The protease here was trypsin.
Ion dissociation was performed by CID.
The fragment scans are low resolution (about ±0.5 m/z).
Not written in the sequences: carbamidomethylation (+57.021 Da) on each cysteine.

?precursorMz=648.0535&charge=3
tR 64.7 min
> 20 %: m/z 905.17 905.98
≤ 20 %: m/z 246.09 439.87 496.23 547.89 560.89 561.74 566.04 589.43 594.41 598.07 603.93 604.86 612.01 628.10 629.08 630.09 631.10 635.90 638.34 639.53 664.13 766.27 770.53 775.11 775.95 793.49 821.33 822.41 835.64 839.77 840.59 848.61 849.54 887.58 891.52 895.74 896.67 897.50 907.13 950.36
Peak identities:
* 547.89 = y10++
* 603.93 = y11++
* 638.34 = y6-H2O
* 639.53 = y6-H2O isotope
* 848.61 = b9
* 849.54 = b9 isotope
Match: VTIAHGGVIPNINSVLLPK 35%; alternatively VTIAHGGVLPNINSVLLPK 35%
I/L variants: identical fragment masses.
Precursor neutral mass: 1941.139 Da